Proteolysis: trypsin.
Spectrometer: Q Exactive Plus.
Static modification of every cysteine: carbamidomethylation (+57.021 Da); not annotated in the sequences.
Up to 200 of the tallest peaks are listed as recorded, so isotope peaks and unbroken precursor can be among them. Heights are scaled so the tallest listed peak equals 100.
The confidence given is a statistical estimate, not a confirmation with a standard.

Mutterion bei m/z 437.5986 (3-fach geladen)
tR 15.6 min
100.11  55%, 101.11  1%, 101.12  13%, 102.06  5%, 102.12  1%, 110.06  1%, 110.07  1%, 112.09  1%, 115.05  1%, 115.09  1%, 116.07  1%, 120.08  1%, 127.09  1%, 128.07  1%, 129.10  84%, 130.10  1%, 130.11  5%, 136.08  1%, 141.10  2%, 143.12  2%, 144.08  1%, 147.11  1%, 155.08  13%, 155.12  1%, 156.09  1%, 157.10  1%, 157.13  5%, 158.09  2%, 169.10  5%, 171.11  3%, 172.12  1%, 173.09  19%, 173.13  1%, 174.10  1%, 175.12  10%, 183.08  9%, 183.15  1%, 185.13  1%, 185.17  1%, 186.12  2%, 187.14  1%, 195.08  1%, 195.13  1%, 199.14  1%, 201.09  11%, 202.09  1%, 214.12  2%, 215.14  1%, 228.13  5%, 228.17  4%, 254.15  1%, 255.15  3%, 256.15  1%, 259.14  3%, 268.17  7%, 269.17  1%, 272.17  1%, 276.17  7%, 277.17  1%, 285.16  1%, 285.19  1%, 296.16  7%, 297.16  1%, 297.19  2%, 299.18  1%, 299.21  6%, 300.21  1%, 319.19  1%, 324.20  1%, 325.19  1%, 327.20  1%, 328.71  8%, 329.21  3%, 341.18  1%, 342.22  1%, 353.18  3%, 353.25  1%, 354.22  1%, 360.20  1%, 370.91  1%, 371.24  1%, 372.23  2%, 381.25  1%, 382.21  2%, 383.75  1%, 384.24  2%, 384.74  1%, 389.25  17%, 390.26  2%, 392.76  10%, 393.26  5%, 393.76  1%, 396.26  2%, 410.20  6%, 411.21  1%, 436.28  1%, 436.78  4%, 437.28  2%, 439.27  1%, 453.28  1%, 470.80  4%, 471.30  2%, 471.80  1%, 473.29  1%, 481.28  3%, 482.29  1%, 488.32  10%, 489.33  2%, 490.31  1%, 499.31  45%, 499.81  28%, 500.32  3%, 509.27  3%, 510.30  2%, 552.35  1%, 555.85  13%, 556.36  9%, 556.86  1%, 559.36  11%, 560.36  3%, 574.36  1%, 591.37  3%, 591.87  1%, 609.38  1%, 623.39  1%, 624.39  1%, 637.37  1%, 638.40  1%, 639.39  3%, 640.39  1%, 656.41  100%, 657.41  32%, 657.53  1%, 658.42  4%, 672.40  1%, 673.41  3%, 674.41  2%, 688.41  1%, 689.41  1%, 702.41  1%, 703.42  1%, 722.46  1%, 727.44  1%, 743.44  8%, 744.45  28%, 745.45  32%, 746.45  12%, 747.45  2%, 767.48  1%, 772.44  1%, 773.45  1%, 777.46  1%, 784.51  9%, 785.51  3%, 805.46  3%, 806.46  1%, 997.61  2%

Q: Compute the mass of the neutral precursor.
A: 1309.774 Da, found by subtracting 1.00728 from the m/z and multiplying the difference by 3.

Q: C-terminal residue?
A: Arginine, i.e. R.

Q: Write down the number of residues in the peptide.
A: 13 residues in total.

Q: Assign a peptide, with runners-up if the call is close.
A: EALGGVKPAVLTR (prob. 99%)

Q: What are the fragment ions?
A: y1 at 175.12; y2 at 276.17; y3 at 389.25; y3 2+ at 195.13; y4 at 488.32; y5 at 559.36; y6 at 656.41; y6 2+ at 328.71; y7 at 784.51; y7 2+ at 392.76; y9 2+ at 470.80; y10 at 997.61; y10 2+ at 499.31; y11 2+ at 555.85; y11 3+ at 370.91; y12 2+ at 591.37; b2 at 201.09; y1-NH3 at 158.09; y2-NH3 at 259.14; y3-H2O at 371.24; y3-NH3 at 372.23; y3-H2O 2+ at 186.12; y6-H2O at 638.40; y6-NH3 at 639.39; y7-NH3 at 767.48; y7-H2O 2+ at 383.75; y7-NH3 2+ at 384.24; y10-H2O 2+ at 490.31; b2-H2O at 183.08; b3-H2O at 296.16; b4-H2O at 353.18; b5-H2O at 410.20; b6-H2O at 509.27; b7-H2O at 637.37; b7-H2O 2+ at 319.19; b9-H2O at 805.46; a1 at 102.06; a2 at 173.09; GG internal at 115.05; GV-CO internal at 129.10; PA-CO internal at 141.10; LG-CO internal at 143.12; GV internal at 157.10; AL-CO internal at 157.13; PA internal at 169.10; LG internal at 171.11; AL internal at 185.13; LT-CO internal at 187.14; GGV internal at 214.12; LT internal at 215.14; LGG internal at 228.13; VK internal at 228.17; PAV internal at 268.17; GVK internal at 285.19; KPA internal at 297.19; LGGV internal at 327.20; GGVK internal at 342.22; PAVL internal at 381.25; VKPA internal at 396.26; immonium R-NH3 at 112.09; GV-CO internal iso1 at 130.11; LG internal iso1 at 172.12; a2 iso1 at 174.10; b2 iso1 at 202.09; PAV internal iso1 at 269.17; y2 iso1 at 277.17; b3-H2O iso1 at 297.16; y6 2+ iso1 at 329.21; y7-NH3 2+ iso1 at 384.74; y3 iso1 at 390.26; y7 2+ iso1 at 393.26; y7 2+ iso2 at 393.76; b5-H2O iso1 at 411.21; y9 2+ iso1 at 471.30; y9 2+ iso2 at 471.80; y4 iso1 at 489.33; y10 2+ iso1 at 499.81; y10 2+ iso2 at 500.32; y11 2+ iso1 at 556.36; y11 2+ iso2 at 556.86; y5 iso1 at 560.36; y12 2+ iso1 at 591.87; y6-NH3 iso1 at 640.39; y6 iso1 at 657.41; y6 iso2 at 658.42; y7 iso1 at 785.51; b9-H2O iso1 at 806.46